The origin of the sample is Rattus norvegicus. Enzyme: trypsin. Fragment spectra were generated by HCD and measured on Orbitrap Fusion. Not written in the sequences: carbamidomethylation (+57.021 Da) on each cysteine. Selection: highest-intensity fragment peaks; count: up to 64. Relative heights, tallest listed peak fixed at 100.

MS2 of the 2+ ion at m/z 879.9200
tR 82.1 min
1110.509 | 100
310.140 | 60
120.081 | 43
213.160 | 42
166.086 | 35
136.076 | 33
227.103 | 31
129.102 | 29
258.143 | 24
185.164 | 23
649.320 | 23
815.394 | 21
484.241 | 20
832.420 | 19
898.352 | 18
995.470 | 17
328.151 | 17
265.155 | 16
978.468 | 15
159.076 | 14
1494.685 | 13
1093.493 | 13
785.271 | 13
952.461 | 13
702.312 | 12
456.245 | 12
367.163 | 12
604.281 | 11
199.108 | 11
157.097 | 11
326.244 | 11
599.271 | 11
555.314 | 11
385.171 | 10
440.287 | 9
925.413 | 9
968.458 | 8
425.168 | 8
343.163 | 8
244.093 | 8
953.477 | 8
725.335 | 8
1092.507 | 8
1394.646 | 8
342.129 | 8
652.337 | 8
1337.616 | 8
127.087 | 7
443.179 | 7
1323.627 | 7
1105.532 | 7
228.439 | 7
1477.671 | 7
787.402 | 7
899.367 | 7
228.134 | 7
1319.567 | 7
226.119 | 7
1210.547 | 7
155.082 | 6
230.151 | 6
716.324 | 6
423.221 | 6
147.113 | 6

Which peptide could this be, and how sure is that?
- VLLNDGGYYDPETGVF [90%]

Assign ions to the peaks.
166.086 is y1; 265.155 is y2; 423.221 is y4; 649.320 is y6; 213.160 is b2; 326.244 is b3; 440.287 is b4; 555.314 is b5; 832.420 is b8; 1110.509 is b10; 1494.685 is b14; 652.337 is b7-NH3; 815.394 is b8-NH3; 1092.507 is b10-H2O; 1093.493 is b10-NH3; 185.164 is a2; 129.102 is GV-CO internal; 157.097 is GV internal; 159.076 is TG internal; 199.108 is PE-CO internal; 227.103 is PE internal; 228.134 is LN internal; 258.143 is TGV internal; 310.140 is PET-H2O internal; 328.151 is PET internal; 342.129 is DPE internal; 343.163 is LND internal; 385.171 is PETG internal; 443.179 is DPET internal; 456.245 is LLND internal; 484.241 is PETGV internal; 120.081 is imm. F; 136.076 is imm. Y

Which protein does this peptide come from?
Elastin microfibril interfacer 1 (Emilin1, A0A8I6AGS7), residues 940 to 955 (other genes whose proteins hold it: 1).

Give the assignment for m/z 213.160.
mz=213.160; ion=b2; description=the first 2 residues (VL), charge 1+

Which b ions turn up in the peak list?
b2, b3, b4, b5, b8, b10 and b14.

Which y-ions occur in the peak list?
y1, y2, y4 and y6.